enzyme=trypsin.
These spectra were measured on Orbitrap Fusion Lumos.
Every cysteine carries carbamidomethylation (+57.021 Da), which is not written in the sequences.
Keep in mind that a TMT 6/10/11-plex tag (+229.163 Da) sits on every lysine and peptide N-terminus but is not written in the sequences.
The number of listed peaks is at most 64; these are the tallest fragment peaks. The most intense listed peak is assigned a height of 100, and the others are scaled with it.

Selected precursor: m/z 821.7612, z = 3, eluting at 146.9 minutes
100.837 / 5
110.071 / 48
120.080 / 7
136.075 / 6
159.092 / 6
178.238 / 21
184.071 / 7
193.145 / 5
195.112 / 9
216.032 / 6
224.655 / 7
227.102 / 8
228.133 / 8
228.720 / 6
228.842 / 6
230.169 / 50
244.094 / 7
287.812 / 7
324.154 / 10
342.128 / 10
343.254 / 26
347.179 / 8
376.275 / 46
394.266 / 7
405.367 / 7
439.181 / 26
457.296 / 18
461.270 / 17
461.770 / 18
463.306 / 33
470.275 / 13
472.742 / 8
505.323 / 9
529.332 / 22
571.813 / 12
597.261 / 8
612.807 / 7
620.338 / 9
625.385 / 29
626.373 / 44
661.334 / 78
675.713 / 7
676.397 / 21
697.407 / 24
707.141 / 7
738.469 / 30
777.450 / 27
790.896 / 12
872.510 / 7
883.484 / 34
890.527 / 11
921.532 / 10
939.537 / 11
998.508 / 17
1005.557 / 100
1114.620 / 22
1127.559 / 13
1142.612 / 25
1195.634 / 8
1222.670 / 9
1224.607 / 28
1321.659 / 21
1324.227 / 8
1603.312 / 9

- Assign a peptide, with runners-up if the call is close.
  LWFTLDHPPEDWAYSK
Estimated probability: 99%

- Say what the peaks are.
  110.071 is H immonium; 120.080 is F immonium; 136.075 is Y immonium; 159.092 is W immonium; 195.112 is int PP; 227.102 is int PE; 230.169 is intact tag; 324.154 is int PPE; 342.128 is int PED; 343.254 is b_1; 376.275 is y_1; 439.181 is int PPED; 463.306 is y_2; 529.332 is b_2; 571.813 is b_7^2+; 612.807 is y_8^2+; 620.338 is b_8^2+; 626.373 is y_3; 661.334 is y_9^2+; 676.397 is b_3; 697.407 is y_4; 777.450 is b_4; 790.896 is b_11^2+; 883.484 is y_5; 890.527 is b_5; 998.508 is y_6; 1005.557 is b_6; 1114.620 is a_7; 1127.559 is y_7; 1142.612 is b_7; 1224.607 is y_8; 1321.659 is y_9

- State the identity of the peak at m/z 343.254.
  The peak at m/z 343.254 is the ion b_1, which here means the first residue (L), charge 1+.

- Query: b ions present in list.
  b1, b2, b3, b4, b5, b6, b7, b8 and b11.

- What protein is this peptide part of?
  NADH-cytochrome b5 reductase (CYB5R1, A0ABI7XJ57), residues 239 to 254.

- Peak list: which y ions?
  y1, y2, y3, y4, y5, y6, y7, y8 and y9.